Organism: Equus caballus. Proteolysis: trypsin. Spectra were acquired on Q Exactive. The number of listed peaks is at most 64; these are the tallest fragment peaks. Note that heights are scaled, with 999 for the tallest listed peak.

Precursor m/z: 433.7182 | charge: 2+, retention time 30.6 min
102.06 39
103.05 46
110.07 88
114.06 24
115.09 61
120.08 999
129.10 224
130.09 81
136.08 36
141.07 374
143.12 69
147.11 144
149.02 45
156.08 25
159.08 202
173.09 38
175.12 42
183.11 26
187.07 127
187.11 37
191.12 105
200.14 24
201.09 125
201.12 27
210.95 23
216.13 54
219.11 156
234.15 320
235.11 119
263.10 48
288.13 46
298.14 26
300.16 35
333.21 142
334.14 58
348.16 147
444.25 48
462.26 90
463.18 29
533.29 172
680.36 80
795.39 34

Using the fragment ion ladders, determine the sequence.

The neutral mass is 865.422 Da for the 2+ precursor at m/z 433.7182.

y series | from C-terminus | start H2O + H+ (19.018):
y1 147.11: +128.09 = K
y2 234.15: +87.04 = S
y3 333.21: +99.06 = V
y4 462.26: +129.05 = E
y5 533.29: +71.03 = A
y6 680.36: +147.07 = F
y7 795.39: +115.03 = D
Remainder from the last y ion to MH+: 71.04 = A

b ladder from the N-terminus, baseline proton = 1.007:
b(n) 187.07: +186.06 = a gap, perhaps W, or A + D, or E + G
b(n) 334.14: +147.07 = F

matched_peptide = ADFAEVSK; calculated_mass = 865.418 Da.

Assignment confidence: 0.99
Annotation: {"imm F": 120.08, "y2": 234.15, "y1-H2O": 129.10, "a2": 159.08, "y5": 533.29, "internal FA": 219.11, "internal FAE": 348.16, "y1": 147.11, "y3": 333.21, "b2": 187.07, "internal AE": 201.09, "internal DF-CO": 235.11, "internal FA-CO": 191.12, "y4": 462.26, "y1-NH3": 130.09, "y6": 680.36, "b3": 334.14, "y2-H2O": 216.13, "y4-H2O": 444.25, "internal DF": 263.10, "imm E": 102.06, "internal AE-CO": 173.09, "internal VS": 187.11, "internal AEV": 300.16, "y7": 795.39, "internal DFAE": 463.18}